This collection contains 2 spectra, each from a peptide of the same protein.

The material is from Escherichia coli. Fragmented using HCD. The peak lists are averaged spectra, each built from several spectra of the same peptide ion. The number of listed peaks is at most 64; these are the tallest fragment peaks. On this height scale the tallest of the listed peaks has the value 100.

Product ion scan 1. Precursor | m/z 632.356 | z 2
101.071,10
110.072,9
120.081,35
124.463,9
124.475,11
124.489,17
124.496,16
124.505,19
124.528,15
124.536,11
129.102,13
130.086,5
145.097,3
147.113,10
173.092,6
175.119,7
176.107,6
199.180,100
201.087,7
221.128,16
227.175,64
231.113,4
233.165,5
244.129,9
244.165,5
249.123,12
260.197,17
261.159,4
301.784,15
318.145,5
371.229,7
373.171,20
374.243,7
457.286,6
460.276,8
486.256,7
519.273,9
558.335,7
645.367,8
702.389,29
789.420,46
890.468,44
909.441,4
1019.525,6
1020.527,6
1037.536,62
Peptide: IIFTSGSTGRPK (confidence 99%)
Ions assigned:
- Imm-F, 120.081
- y1-H2O, 129.102
- y1-NH3, 130.086
- y1, 147.113
- a2, 199.180
- int FT-CO, 221.128
- b2, 227.175
- int FT-H2O, 231.113
- int IF-CO, 233.165
- y2, 244.165
- int FT, 249.123
- int IF, 261.159
- b3, 374.243
- y4, 457.286
- y10++, 519.273
- y5, 558.335
- y6, 645.367
- y7, 702.389
- y8, 789.420
- y9, 890.468
- y10-H2O, 1019.525
- y10-H2O isotope, 1020.527
- y10, 1037.536

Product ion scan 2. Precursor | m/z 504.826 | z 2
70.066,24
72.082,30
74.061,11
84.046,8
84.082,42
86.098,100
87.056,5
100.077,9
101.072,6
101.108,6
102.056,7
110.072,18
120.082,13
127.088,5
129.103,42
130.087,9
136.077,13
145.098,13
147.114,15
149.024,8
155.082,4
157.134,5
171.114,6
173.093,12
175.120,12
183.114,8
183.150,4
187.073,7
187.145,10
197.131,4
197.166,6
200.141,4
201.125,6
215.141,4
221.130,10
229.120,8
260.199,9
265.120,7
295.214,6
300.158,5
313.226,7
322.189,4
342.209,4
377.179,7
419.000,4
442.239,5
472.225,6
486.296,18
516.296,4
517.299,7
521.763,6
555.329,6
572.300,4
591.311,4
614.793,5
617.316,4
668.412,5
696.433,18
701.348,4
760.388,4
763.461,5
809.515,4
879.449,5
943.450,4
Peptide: KALPLPELK (confidence 99%)
Ions assigned:
- Imm-P, 70.066
- Imm-E-H2O, 84.046
- Imm-K-NH3, 84.082
- Imm-L/I, 86.098
- a1, 101.108
- Imm-E, 102.056
- y1-H2O, 129.103
- y1-NH3, 130.087
- y1, 147.114
- b2-NH3, 183.114
- b4-NH3++, 197.131
- b2, 200.141
- y2, 260.199
- b3-H2O, 295.214
- b3, 313.226
- y4, 486.296
- y6, 696.433
- y7, 809.515

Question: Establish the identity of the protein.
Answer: Enterobactin synthase component F (entF, P11454).

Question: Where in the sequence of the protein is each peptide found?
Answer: IIFTSGSTGRPK (600-611), KALPLPELK (956-964).

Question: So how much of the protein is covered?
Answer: Residue count: 21 covered of 1293 total (2%).